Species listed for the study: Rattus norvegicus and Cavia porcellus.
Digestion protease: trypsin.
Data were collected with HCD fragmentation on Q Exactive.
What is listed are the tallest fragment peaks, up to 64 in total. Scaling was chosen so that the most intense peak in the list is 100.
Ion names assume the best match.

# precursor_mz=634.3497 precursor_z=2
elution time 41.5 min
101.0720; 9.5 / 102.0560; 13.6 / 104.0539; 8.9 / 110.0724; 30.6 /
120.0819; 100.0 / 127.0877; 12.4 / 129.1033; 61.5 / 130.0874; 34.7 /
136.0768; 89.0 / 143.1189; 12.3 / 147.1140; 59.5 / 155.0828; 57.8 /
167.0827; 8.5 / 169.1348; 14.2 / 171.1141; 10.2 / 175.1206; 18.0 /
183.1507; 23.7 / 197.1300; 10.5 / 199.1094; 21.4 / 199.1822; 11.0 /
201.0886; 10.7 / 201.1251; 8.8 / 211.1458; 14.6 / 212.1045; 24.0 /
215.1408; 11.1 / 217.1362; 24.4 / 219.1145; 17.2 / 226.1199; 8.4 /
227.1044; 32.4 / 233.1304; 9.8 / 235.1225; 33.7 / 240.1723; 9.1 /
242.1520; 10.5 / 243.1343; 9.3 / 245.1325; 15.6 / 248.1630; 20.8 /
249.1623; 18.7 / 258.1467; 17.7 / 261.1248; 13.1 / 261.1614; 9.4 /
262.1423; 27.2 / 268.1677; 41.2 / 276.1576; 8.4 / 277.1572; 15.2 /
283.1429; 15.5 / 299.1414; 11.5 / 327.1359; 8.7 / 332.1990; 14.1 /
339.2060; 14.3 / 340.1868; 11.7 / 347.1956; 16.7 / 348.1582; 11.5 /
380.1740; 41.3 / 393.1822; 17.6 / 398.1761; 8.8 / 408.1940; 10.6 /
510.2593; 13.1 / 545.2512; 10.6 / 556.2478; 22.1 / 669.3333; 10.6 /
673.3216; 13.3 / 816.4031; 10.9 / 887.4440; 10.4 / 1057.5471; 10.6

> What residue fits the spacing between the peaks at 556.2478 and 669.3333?
Subtraction gives 113.0855, which matches the residue mass of leucine or isoleucine (L/I) (113.0841).

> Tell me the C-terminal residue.
It is lysine (K).

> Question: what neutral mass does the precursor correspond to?
By the relation M = (m/z − 1.00728) × 2, M is 1266.685 Da.

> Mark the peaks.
{"y(1)": 147.1140, "y(2)": 262.1423, "y(3)": 393.1822, "y(4)": 556.2478, "y(5)": 669.3333, "y(6)": 816.4031, "y(7)": 887.4440, "y(9)": 1057.5471, "b(2)": 211.1458, "b(3)": 268.1677, "y(1)-H2O": 129.1033, "y(1)-NH3": 130.0874, "a(2)": 183.1507, "a(3)": 240.1723, "internal-GLA": 242.1520, "internal-LAF": 332.1990, "internal-PGLA": 339.2060, "M immonium": 104.0539, "F immonium": 120.0819, "Y immonium": 136.0768}

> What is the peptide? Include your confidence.
  LPGLAFLYMDK (almost certain, 99%)
Probably mixed in: HPYFYAPELLYYAEK, charge 3, m/z 635.32; its peaks: b(2) 235.1225, y(2) 276.1576, y(3) 347.1956, y(4) 510.2593, b(4) 545.2512, y(5) 673.3216